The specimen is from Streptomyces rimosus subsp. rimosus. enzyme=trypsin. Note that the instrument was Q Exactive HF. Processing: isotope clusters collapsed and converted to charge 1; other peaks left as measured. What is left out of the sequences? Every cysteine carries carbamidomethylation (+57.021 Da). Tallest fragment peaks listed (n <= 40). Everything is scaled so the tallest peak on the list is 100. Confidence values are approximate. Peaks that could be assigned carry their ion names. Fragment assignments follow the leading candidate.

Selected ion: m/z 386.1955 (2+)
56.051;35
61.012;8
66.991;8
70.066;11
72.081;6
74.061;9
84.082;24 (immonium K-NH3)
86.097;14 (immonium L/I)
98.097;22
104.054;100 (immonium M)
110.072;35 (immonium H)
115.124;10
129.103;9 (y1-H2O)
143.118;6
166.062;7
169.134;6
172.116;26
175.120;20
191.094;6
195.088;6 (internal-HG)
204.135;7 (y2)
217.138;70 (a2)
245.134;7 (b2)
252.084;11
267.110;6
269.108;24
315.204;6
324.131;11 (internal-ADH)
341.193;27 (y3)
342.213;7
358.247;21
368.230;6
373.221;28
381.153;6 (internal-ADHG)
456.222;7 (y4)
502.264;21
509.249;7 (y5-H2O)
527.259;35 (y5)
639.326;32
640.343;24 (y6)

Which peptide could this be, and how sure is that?
MLADHGK
Estimated confidence: high